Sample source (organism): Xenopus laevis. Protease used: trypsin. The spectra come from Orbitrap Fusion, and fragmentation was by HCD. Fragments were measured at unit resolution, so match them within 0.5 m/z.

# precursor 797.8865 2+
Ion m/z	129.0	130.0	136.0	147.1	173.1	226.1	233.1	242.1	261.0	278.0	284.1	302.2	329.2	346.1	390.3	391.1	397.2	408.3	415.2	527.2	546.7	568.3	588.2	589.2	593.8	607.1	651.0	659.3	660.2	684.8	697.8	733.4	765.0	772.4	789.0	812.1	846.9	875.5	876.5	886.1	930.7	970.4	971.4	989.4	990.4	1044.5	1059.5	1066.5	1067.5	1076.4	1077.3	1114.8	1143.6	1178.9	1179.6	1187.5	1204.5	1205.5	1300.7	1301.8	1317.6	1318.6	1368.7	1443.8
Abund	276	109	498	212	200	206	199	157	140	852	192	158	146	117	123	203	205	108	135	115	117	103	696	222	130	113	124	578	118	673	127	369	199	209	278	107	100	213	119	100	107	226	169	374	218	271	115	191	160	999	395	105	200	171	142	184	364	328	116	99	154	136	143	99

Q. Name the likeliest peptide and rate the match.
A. YNIQSNCIAPTAGSR
Probability correct: 0.99

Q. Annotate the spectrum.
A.
* 390.3 = y4
* 588.2 = y6
* 659.3 = y7
* 772.4 = y8
* 875.5 = y9
* 989.4 = y10
* 1076.4 = y11
* 1204.5 = y12
* 1317.6 = y13
* 278.0 = b2
* 391.1 = b3
* 261.0 = b2-NH3
* 1187.5 = b11-H2O or y12-NH3
* 789.0 = parent-H2O++
* 660.2 = y7 M+1
* 876.5 = y9 M+1
* 1077.3 = y11 M+1
* 1318.6 = y13 M+1

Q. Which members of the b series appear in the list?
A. b2 and b3.

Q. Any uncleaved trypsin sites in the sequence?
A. Zero.